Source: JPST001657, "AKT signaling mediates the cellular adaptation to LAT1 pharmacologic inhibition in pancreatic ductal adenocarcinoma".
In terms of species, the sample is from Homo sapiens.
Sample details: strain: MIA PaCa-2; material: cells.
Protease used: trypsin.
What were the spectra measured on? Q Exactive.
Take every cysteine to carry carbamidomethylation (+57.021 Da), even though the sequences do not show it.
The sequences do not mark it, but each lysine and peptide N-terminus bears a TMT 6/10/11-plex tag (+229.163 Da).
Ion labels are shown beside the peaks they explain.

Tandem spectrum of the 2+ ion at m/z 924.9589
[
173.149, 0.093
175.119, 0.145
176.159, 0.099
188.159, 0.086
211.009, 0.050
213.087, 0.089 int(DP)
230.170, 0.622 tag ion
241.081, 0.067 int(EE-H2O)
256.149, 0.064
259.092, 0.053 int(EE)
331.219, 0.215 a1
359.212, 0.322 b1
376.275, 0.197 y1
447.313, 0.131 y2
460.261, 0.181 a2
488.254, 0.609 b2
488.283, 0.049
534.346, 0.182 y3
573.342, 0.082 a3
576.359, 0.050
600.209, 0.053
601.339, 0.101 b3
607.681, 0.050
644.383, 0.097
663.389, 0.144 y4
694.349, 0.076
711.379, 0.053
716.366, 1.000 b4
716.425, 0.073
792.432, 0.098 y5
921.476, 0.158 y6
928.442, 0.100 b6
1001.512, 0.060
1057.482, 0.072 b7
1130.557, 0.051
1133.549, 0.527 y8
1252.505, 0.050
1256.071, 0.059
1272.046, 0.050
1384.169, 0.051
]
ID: EEIDPDEEESAK
Match probability: 99%
Competing matches: none in contention
Modifications: only the fixed ones | Elemental formula: C72[13C]8H127N15[15N]2O32 | Theoretical neutral mass: 1847.9042 Da | Mass error: -0.5 ppm | Explained intensity: 78% | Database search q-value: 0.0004 | From protein: Ribosome biogenesis protein BMS1 homolog (BMS1, Q14692) | Position in protein: 811-822 | Precursor neutral mass: 1847.903 Da | Order not shown by the fragments: P5-D6